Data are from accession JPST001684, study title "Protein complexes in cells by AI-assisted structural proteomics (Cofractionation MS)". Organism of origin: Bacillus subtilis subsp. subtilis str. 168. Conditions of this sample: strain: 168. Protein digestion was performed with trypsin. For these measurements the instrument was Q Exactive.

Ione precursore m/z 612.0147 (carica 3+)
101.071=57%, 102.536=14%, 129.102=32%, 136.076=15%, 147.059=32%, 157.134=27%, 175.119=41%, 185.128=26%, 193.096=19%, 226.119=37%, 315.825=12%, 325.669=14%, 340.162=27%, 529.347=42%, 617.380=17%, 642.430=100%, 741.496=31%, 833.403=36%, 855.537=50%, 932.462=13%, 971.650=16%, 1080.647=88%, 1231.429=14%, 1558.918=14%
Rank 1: LAQANQQPQNVLQLLR
Match confidence: 90%
Calculated mass: 1833.0221 Da | Precursor mass error: +0.1 ppm | Share of listed intensity explained: 68% | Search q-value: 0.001 | Precursor neutral mass: 1833.022 Da | Specificity: one end was not made by the enzyme | Order taken from the database: L1-A2, Q3-Q7, P8-Q9, Q13-L15
Annotation: 101.071 is Imm-Q | 157.134 is a2 | 175.119 is y1 | 185.128 is b2 | 226.119 is int. QP | 340.162 is int. PQN | 529.347 is y4 | 642.430 is y5 | 741.496 is y6 | 855.537 is y7 | 1080.647 is y9